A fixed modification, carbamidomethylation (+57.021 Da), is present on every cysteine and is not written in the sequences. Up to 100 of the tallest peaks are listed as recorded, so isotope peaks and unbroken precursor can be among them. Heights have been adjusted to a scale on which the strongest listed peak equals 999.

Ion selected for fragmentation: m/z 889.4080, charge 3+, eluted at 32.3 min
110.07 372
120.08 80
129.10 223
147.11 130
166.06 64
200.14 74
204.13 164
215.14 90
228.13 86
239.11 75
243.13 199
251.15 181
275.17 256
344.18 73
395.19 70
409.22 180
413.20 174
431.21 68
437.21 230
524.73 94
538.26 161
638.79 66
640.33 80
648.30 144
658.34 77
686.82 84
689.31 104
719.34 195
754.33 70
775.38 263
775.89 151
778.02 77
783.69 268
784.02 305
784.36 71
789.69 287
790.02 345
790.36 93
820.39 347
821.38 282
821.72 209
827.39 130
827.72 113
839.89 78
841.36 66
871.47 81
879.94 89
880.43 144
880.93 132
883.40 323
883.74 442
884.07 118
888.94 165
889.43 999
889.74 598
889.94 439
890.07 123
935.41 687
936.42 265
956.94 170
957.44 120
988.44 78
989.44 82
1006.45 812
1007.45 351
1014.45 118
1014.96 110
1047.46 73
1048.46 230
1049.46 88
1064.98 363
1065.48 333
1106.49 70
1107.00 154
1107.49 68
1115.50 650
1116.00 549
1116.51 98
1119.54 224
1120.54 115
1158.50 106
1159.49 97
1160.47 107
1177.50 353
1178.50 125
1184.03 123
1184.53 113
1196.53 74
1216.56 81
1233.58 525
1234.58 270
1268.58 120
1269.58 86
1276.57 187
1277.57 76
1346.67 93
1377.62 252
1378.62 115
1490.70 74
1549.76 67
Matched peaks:
147.11: y1
204.13: y2
275.17: y3
1048.46: y9
524.73: y9++
1177.50: y10
1276.57: y11
638.79: y11++
1377.62: y12
689.31: y12++
1490.70: y13
839.89: y15++
956.94: y17++
1014.45: y18++
1064.98: y19++
1115.50: y20++
1184.03: y21++
789.69: y21+++
827.39: y22+++
437.21: b4
538.26: b5
754.33: b7
841.36: b8
988.44: b9
1196.53: b21++
129.10: y1-H2O
1160.47: y10-NH3
1106.49: y20-H2O++
1107.00: y20-NH3++
1158.50: b11-H2O
686.82: b13-H2O++
409.22: a4
883.40: p-H2O+++
215.14: int TL
239.11: int HT
251.15: int IH
110.07: imm H
120.08: imm F
790.02: y21+++ isotope
790.36: y21+++ 2nd isotope
827.72: y22+++ isotope
883.74: p-H2O+++ isotope
884.07: p-H2O+++ 2nd isotope
957.44: y17++ isotope
989.44: b9 isotope
1014.96: y18++ isotope
1049.46: y9 isotope
1065.48: y19++ isotope
1116.00: y20++ isotope
1116.51: y20++ 2nd isotope
1178.50: y10 isotope
1184.53: y21++ isotope
1277.57: y11 isotope
1378.62: y12 isotope
Plausible peptides:
  ADIHTTDSFSTLTVENCNRNDAGK (confidence 99%)
Modified residues: only the fixed ones
Formula: C108H172N34O43S
Calculated monoisotopic mass: 2665.2038 Da
Precursor mass error: -0.6 ppm
Bond coverage: 16 of 23
Taxon: Homo sapiens
Observed mass: 2665.202 Da
Order taken from the database: A1-D2, S10-T11, N16-D21

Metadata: organism=Homo sapiens. Recorded for this sample: material: right atrium biopsy; clinical group: mitral valve regurgitation; fraction: 4. The protein sample was treated with trypsin for digestion. Instrument: Q Exactive; fragmentation: HCD.